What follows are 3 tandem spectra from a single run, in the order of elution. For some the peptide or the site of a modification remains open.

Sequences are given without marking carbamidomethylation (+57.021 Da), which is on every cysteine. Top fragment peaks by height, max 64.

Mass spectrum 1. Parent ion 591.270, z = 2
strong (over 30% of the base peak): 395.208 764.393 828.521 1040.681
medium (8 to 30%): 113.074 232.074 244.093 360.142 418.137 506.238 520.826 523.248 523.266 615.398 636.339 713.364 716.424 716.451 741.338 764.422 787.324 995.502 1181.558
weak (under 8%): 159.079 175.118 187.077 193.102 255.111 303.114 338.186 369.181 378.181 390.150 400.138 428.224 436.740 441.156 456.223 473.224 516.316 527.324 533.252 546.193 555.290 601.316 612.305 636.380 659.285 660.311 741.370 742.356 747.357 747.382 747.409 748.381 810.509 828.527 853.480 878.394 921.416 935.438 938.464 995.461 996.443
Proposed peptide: not identified

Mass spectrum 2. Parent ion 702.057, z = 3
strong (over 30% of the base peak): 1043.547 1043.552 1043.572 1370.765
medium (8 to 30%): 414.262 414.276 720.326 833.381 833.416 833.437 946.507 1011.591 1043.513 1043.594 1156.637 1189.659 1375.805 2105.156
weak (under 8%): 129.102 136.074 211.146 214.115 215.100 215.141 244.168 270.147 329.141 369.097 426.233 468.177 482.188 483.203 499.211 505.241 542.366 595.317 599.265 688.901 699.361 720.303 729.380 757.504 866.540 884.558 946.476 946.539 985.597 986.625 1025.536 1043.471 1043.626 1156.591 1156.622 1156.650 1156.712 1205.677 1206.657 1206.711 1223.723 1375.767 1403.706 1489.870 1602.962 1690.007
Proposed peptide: not identified

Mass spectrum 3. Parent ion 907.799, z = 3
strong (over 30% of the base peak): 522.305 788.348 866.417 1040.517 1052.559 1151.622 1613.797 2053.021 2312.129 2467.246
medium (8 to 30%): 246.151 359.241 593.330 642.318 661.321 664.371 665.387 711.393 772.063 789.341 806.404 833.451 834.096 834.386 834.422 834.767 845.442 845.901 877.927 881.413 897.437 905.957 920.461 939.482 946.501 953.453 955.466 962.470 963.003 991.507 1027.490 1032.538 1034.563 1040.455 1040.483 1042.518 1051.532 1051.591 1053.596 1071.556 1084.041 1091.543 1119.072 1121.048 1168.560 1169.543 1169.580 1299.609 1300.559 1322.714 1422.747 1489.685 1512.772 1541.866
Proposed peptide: unidentified

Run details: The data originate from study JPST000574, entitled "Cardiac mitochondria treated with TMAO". Taxon: Mus musculus. Cardiac mitochondrial fractions; SDS-PAGE lanes cut into 7 sections, in-gel trypsin digestion; nano-LC (ChromeXP C18 chip, trap and elute, 40 min gradient) coupled to TripleTOF 5600+ via nano-ESI, duplicate injections. Conditions of this sample: run type: fraction series; material: cardiac mitochondria; extract: SDS-PAGE in-gel tryptic digest. Protease for the digest: trypsin. Spectra from TripleTOF 5600.